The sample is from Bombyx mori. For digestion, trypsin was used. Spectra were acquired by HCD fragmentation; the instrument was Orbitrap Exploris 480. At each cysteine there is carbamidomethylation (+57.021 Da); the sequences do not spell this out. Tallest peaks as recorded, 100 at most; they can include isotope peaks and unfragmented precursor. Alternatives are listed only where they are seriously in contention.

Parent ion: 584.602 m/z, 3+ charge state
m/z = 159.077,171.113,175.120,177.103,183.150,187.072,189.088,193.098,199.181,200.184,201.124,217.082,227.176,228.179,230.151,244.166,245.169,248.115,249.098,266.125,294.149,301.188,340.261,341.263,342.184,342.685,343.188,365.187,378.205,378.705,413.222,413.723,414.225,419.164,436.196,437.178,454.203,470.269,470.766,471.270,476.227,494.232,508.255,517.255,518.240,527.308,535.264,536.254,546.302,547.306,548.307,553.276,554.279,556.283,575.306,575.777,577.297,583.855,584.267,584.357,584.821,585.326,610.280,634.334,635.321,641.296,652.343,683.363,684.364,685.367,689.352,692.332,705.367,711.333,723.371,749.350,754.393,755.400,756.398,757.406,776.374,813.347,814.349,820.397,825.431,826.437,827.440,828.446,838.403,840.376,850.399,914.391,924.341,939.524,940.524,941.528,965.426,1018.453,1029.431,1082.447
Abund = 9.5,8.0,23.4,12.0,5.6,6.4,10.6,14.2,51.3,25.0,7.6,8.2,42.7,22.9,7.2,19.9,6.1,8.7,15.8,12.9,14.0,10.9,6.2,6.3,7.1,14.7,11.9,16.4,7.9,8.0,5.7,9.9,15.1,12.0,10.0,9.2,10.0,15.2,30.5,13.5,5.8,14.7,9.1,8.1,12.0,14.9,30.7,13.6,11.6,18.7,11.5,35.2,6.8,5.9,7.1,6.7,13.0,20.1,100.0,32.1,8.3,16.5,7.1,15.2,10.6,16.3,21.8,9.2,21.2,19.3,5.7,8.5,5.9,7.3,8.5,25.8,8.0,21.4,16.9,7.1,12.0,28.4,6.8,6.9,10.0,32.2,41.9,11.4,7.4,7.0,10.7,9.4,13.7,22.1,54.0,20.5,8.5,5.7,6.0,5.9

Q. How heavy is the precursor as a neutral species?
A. That works out to 1750.784 Da: (m/z − 1.00728) × 3.

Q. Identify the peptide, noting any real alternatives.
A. QHSTVVADTGDFEAM(+15.99)K [high]

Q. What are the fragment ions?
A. y2 at 294.15 | y3 at 365.19 | y4 at 494.23 | y5 at 641.30 | y7 at 813.35 | y8 at 914.39 | y9 at 1029.43 | b2 at 266.13 | b4 at 454.20 | b5 at 553.28 | b6 at 652.34 | b7 at 723.37 | b8 at 838.40 | y2-CH4SO at 230.15 | y3-CH4SO at 301.19 | y4-H2O at 476.23 | y5-CH4SO at 577.30 | y7-CH4SO at 749.35 | y8-CH4SO at 850.40 | y9-CH4SO at 965.43 | y10-H2O at 1082.45 | b2-H2O at 248.12 | b2-NH3 at 249.10 | b4-H2O at 436.20 | b4-NH3 at 437.18 | b5-H2O at 535.26 | b5-NH3 at 536.25 | b6-H2O at 634.33 | b6-NH3 at 635.32 | b7-H2O at 705.37 | b8-H2O at 820.40 | b5 isotope at 554.28 | y7 isotope at 814.35

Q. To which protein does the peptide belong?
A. Transaldolase (Q1HPK3), residues 20 to 35.

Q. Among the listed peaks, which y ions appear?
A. y2, y3, y4, y5, y7, y8 and y9.

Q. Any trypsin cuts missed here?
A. None.

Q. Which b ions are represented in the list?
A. b2, b4, b5, b6, b7 and b8.